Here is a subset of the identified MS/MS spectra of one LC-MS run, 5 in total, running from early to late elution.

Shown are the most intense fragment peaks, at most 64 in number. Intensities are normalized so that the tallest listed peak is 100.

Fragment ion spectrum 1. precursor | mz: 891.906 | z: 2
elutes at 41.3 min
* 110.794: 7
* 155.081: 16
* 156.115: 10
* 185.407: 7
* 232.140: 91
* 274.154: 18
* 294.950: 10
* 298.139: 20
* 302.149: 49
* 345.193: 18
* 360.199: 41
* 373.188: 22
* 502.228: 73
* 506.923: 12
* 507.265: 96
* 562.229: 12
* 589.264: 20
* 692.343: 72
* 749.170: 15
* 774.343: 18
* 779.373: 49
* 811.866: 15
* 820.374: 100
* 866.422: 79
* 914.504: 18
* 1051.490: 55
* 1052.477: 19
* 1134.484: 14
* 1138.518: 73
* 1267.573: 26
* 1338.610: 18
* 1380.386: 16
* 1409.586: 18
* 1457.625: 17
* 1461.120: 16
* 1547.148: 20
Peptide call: [+42.0106]-TPGFAESGQSSGQFQGR
How sure: 99%
Modified residues: acetylation on the N-terminus
Molecular formula: C75H111N23O28
Residues the ladder does not order: P2-G3, G8-Q9, G12-Q13, G16-R17
Fragment assignments:
820.374	y(16)++
507.265	y(4)
232.140	y(2)
866.422	y(8)
1138.518	y(11)
502.228	int PGFAE
692.343	y(6)
1051.490	y(10)
302.149	int PGF
779.373	y(7)
360.199	y(3)
1267.573	y(12)
373.188	int PGFA
298.139	b(3)
589.264	int PGFAES
1338.610	y(13)
155.081	int PG
811.866	y(16)-NH3++

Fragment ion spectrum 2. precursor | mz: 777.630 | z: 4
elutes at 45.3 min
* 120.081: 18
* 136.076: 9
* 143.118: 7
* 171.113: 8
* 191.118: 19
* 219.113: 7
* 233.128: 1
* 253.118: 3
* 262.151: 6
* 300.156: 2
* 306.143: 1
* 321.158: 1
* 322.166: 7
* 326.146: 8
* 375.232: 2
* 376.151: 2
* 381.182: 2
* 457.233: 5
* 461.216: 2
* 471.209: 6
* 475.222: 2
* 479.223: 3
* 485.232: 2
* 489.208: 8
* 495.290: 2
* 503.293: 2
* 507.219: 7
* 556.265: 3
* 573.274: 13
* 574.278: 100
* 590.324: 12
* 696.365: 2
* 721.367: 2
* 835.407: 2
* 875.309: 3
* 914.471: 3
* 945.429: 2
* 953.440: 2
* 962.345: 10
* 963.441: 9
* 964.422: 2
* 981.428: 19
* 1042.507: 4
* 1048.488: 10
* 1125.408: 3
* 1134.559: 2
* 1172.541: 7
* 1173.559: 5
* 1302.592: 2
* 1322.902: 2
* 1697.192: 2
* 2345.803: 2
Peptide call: AFSSSVVHVPGVNDIQSSSSTGQNMSQISR isolated at M+1
How sure: 90%
Modified residues: none
Molecular formula: C128H208N40O48S
Residues the ladder does not order: A1-F2, S4-V9, G11-Q23, S29-R30
Fragment assignments:
191.118	a(2)
120.081	imm(F)
590.324	y(5)
1048.488	y(20)++
219.113	b(2)
262.151	y(2)
914.471	b(9)
721.367	y(6)
1302.592	b(26)++
375.232	y(3)
835.407	y(7)
503.293	y(4)
306.143	b(3)

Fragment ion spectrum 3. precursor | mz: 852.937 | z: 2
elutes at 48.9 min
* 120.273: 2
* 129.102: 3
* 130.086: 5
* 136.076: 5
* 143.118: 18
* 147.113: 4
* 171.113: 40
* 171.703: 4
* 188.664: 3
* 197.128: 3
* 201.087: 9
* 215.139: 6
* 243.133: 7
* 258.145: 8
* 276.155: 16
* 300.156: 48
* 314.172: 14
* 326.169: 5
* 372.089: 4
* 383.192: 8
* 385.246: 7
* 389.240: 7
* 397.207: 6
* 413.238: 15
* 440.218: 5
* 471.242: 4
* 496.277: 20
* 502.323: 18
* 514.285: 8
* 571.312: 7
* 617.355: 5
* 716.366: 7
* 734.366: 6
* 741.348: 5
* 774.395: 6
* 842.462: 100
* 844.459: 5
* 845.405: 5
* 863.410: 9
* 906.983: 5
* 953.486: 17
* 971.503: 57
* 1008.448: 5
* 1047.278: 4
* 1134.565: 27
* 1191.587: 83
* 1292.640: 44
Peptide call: VAELTGYEPQDLIEK
How sure: 99%
Modified residues: none
Molecular formula: C76H121N17O27
Residues the ladder does not order: V1-A2, P9-Q10
Fragment assignments:
842.462	y(7)
1191.587	y(10)
971.503	y(8)
300.156	b(3)
1292.640	y(11)
171.113	b(2)
1134.565	y(9)
496.277	b(5)-H2O
143.118	a(2)
502.323	y(4)
953.486	y(8)-H2O
276.155	y(2)
413.238	b(4)
314.172	int AEL
201.087	int AE
863.410	b(8)
258.145	y(2)-H2O
514.285	b(5)
385.246	a(4)
243.133	int EL
389.240	y(3)
571.312	b(6)
716.366	b(7)-H2O
215.139	int LT
734.366	b(7)
845.405	b(8)-H2O
136.076	imm(Y)
617.355	y(5)
130.086	y(1)-NH3
147.113	y(1)
471.242	int DLIE
129.102	y(1)-H2O
197.128	int LT-H2O

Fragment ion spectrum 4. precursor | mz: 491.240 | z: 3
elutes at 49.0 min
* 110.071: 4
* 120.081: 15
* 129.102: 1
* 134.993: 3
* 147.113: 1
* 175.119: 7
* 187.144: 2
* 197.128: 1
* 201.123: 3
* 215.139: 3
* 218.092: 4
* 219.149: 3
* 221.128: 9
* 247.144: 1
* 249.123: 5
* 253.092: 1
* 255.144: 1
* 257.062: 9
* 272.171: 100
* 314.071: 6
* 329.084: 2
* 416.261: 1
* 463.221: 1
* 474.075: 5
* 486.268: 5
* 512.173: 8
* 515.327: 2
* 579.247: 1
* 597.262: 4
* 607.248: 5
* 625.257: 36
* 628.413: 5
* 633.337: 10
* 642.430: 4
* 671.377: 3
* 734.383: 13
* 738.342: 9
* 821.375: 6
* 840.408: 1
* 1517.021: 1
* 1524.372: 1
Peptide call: HN[+0.9840]SDGIITFVDPR
How sure: 90%
Modified residues: deamidation on N2
Molecular formula: C64H98N18O22
Residues the ladder does not order: H1-N2, S3-G5, V10-D11
Fragment assignments:
272.171	y(2)
625.257	b(6)
120.081	imm(F)
734.383	y(6)
633.337	y(5)
221.128	int TF-CO
738.342	b(7)
512.173	b(5)
175.119	y(1)
821.375	b(8)-H2O
486.268	y(4)
249.123	int TF
607.248	b(6)-H2O
110.071	imm(H)
597.262	a(6)
215.139	int IT
219.149	int FV-CO
187.144	int IT-CO
255.144	y(2)-NH3
197.128	int IT-H2O
463.221	int TFVD
247.144	int FV
253.092	b(2)

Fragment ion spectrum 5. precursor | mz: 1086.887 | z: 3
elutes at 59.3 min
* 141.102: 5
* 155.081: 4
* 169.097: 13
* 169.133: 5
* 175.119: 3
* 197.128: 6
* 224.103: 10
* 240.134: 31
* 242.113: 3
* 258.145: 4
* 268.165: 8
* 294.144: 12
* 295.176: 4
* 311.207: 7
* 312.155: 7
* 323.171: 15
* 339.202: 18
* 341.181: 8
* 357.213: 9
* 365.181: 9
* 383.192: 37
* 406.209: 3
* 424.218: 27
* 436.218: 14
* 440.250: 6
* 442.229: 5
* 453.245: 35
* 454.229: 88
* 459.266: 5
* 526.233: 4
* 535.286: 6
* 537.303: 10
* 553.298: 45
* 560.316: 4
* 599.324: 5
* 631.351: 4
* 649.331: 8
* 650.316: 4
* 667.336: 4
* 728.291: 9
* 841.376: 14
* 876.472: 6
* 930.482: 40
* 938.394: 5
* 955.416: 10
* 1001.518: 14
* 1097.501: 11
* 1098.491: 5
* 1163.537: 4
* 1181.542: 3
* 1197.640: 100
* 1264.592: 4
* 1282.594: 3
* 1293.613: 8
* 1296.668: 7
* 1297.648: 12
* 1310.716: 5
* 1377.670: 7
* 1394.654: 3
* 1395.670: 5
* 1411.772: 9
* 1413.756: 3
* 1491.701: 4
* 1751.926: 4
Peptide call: [+42.0106]-ATPAAVNPPEMASDIPGSVTLPVAPMAATGQVR
How sure: 90%
Modified residues: acetylation on the N-terminus
Molecular formula: C141H232N38O46S2
Residues the ladder does not order: A1-P3, P8-I15, P16-V19, P22-V23, P25-A27, G30-V32
Fragment assignments:
1197.640	y(12)
454.229	b(5)
553.298	b(6)
930.482	y(9)
383.192	b(4)
453.245	int PAAVN
240.134	int PAA
339.202	int PAAV
436.218	b(5)-H2O
1001.518	y(10)
169.097	int PA
294.144	b(3)-H2O
224.103	int PGS-H2O
1411.772	y(14)
365.181	b(4)-H2O
341.181	int TPAA
649.331	b(7)-H2O
268.165	int IPG
1296.668	y(26)++
312.155	b(3)
535.286	b(6)-H2O
197.128	int PV
876.472	y(18)++
442.229	int PGSVT
1310.716	y(13)
141.102	int PA-CO
459.266	y(4)
169.133	int PV-CO
599.324	y(12)++
560.316	y(5)
526.233	int PPEMA
631.351	y(6)
650.316	b(7)-NH3
155.081	int PG
667.336	b(7)
175.119	y(1)
242.113	int PGS

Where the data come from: The material is from Homo sapiens. Peptides were produced with trypsin as the protease. The fragments were produced by HCD.